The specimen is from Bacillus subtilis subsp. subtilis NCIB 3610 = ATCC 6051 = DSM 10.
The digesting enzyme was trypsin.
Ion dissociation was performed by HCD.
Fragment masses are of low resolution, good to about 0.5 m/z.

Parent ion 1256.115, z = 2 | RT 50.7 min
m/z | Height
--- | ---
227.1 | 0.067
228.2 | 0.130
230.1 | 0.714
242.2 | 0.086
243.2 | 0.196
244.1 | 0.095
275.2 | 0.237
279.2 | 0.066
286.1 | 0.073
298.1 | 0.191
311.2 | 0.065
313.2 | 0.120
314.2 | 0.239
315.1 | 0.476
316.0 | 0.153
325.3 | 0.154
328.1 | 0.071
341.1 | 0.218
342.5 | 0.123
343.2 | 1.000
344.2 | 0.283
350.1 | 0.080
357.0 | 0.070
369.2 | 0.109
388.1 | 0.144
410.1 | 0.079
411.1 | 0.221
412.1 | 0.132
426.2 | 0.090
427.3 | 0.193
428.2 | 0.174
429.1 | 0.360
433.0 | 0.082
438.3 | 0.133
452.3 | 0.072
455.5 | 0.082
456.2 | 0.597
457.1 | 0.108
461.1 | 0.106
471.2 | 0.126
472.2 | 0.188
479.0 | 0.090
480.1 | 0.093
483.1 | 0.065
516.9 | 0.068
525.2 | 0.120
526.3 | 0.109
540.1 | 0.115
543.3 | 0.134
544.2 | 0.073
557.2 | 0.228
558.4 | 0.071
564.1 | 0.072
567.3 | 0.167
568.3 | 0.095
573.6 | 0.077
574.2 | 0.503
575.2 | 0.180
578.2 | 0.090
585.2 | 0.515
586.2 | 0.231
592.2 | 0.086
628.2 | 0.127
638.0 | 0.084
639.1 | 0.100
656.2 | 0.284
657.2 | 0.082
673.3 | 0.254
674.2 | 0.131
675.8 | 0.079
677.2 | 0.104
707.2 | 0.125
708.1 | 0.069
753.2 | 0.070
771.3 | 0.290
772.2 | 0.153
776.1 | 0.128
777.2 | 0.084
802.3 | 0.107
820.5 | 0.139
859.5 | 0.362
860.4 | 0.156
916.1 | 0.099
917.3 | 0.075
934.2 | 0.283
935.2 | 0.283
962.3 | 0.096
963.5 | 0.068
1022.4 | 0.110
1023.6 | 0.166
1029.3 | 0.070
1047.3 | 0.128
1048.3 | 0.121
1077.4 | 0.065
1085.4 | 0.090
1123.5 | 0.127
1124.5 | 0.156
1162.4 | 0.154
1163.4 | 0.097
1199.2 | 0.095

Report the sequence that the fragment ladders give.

Precursor neutral mass is 2510.215 Da (m/z 1256.115, charge state 2+).

y ions, from the C-terminus, starting at water plus a proton (19.018):
y2 275.2: +256.2 = a mass that would fit K/Q + K/Q
y3 388.1: +112.9 = L/I
y(n) 574.2: +186.1 = possibly W, or A + D, or E + G, or S + V (order not shown)
y(n) 673.3: +99.1 = V
y(n) 802.3: +129.0 = E
y(n) 859.5: +57.2 = G
y(n) 1022.4: +162.9 = Y
y(n) 1123.5: +101.1 = T
Subtract the last y ion from the whole peptide (MH+): 1387.7 = an unassigned stretch

Reading from the N-terminal end, the b series starts at a proton (1.007):
b(n) 230.1: +229.1 = possibly D + N, or K/Q + T (order not shown)
b(n) 343.2: +113.1 = L/I
b(n) 456.2: +113.0 = L/I
b(n) 585.2: +129.0 = E
b(n) 656.2: +71.0 = A
b(n) 771.3: +115.1 = D
b(n) 934.2: +162.9 = Y
b(n) 1047.3: +113.1 = L/I
b(n) 1162.4: +115.1 = D

From b 1162.4, y 1123.5 and the neutral mass: 226.3 = possibly E + P, or L/I + L/I (order not shown)

From these steps alone: (229.1 Da)LLEADYLD(226.3 Da)TYGEV(186.1 Da)L(256.2 Da). Leu and Ile weigh the same, so both are written L.

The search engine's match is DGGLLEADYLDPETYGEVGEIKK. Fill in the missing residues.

DGG accounts for the 229.1 gap (calc. 229.070).
PE accounts for the 226.3 gap (calc. 226.095).
GE accounts for the 186.1 gap (calc. 186.064).
KK accounts for the 256.2 gap (calc. 256.190).
Whole peptide: calculated 2510.206 Da, measured 2510.215.

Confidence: very strong
Fragment matches: y_2 at 275.2, y_3 at 388.1, y_5 at 574.2, y_6 at 673.3, y_7 at 802.3, y_8 at 859.5, y_9 at 1022.4, y_10 at 1123.5, b_3 at 230.1, b_4 at 343.2, b_5 at 456.2, b_6 at 585.2, b_7 at 656.2, b_8 at 771.3, b_9 at 934.2, b_10 at 1047.3, b_11 at 1162.4, b_5-H2O at 438.3, b_6-H2O at 567.3, b_8-H2O at 753.2, b_10-H2O at 1029.3, a_4 at 315.1, a_7 at 628.2, a_6 or y_5-NH3 at 557.2, b_5 isotope at 457.1, y_5 isotope at 575.2, b_6 isotope at 586.2, b_7 isotope at 657.2, y_6 isotope at 674.2, b_8 isotope at 772.2, y_8 isotope at 860.4, b_11 isotope at 1163.4